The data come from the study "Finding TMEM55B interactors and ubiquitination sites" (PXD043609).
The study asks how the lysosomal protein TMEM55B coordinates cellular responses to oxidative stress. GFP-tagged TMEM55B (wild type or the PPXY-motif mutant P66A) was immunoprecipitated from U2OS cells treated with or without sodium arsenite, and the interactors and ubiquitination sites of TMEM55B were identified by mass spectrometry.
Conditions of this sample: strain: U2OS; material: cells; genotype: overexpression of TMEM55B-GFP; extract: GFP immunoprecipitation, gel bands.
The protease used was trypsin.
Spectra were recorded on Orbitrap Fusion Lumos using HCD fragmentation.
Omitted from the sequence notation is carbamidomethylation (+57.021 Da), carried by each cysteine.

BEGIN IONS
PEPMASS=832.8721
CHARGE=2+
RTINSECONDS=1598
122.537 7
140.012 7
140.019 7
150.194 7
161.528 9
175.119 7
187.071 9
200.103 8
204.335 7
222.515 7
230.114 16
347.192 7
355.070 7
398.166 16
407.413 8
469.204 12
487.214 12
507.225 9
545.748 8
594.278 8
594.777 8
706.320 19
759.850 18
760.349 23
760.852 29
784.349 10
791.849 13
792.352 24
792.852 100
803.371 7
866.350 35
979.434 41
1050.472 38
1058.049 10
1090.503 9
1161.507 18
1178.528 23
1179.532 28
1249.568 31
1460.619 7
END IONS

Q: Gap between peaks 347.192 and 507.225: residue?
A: The distance between the peaks is 160.033, which fits the residue mass of cysteine (C) with carbamidomethylation, 160.031.

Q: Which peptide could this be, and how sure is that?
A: ADTQAQALCAQCAEK (confidence 99%)

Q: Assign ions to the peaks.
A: 187.071 -> b2, 200.103 -> int. QA, 230.114 -> int. TQ, 347.192 -> y3, 398.166 -> b4-18, 469.204 -> b5-18, 487.214 -> b5, 507.225 -> y4, 706.320 -> y6, 866.350 -> y7, 979.434 -> y8, 1050.472 -> y9, 1161.507 -> y10-17, 1178.528 -> y10, 1179.532 -> y10 13C, 1249.568 -> y11

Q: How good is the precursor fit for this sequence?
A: +0.1 ppm, based on a calculated m/z of 832.8720.

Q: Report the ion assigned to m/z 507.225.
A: The signal at m/z 507.225 corresponds to y4, namely the last 4 residues (CAEK), charge 1+.

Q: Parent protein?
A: Ras and Rab interactor 3 (RIN3, Q8TB24), residues 898 to 912.

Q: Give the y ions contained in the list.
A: y3, y4, y6, y7, y8, y9, y10 and y11.